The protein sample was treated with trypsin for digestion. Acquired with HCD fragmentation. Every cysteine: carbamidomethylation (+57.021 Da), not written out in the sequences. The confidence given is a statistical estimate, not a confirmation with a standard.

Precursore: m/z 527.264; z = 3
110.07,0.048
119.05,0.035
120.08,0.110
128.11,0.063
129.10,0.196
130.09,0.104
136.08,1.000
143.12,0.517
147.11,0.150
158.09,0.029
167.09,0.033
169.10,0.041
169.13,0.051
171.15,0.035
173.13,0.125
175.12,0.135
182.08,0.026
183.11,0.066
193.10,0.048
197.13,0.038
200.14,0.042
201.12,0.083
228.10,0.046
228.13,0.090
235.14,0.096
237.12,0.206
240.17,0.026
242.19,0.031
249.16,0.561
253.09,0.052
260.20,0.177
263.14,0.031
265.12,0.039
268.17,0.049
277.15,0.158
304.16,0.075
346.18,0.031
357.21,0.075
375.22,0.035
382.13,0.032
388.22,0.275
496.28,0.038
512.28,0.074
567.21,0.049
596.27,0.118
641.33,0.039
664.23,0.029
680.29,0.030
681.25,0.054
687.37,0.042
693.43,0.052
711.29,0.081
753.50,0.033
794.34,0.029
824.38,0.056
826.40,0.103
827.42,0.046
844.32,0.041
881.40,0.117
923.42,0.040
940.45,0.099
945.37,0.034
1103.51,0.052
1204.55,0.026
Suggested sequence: LYVTYNGQEHDIK, probability 99%
Modifications: none; Chemical formula: C71H106N18O23; Monoisotopic mass: 1578.7678 Da; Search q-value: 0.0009; Peptide ends: one end was not made by the enzyme; Order not shown by the fragments: L1-Y2, G7-Q8
Ion assignments:
110.07 imm H
129.10 y1-H2O
130.09 y1-NH3
136.08 imm Y
147.11 y1
173.13 int VT-CO
183.11 int VT-H2O
201.12 int VT
235.14 int YV-CO
237.12 int TY-CO
242.19 y2-H2O
249.16 a2
253.09 int HD
260.20 y2
263.14 int YV
265.12 int TY
277.15 b2
357.21 y3-H2O
375.22 y3
382.13 int EHD
512.28 y4
641.33 y5
826.40 y7
923.42 y8-NH3
940.45 y8
1103.51 y9
1204.55 y10